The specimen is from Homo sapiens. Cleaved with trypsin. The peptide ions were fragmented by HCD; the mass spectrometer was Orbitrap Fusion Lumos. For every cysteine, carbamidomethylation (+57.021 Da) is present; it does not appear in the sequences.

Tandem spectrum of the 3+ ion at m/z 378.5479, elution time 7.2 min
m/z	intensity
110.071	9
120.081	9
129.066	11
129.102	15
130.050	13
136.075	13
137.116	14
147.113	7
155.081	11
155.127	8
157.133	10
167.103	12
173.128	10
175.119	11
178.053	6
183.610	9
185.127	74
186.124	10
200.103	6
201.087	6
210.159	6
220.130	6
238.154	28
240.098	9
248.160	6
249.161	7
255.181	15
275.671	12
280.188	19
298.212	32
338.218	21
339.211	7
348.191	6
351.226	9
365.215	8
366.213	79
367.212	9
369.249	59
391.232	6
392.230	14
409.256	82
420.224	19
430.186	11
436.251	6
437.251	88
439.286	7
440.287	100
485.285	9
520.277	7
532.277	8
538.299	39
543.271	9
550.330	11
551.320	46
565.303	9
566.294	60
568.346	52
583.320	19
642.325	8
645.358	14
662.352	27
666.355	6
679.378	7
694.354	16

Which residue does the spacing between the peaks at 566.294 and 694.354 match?
With a residue mass of 128.059, glutamine (Q) matches the gap of 128.060.

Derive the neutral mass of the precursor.
Take the m/z, subtract 1.00728, multiply what remains by 3, and you get 1132.622 Da.

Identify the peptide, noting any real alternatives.
1. R(+10)AQAEQAALR(+10) | 0.99

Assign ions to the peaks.
183.610 -> b3^2+ | 185.127 -> y1 | 200.103 -> int(AQ) | 201.087 -> int(AE) | 210.159 -> a2 | 238.154 -> b2 | 298.212 -> y2 | 338.218 -> a3 | 366.213 -> b3 | 369.249 -> y3 | 409.256 -> a4 | 420.224 -> b4-17 | 437.251 -> b4 | 440.287 -> y4 | 538.299 -> a5 | 551.320 -> y5-17 | 566.294 -> b5 | 568.346 -> y5 | 666.355 -> a6 | 679.378 -> y6-18 | 694.354 -> b6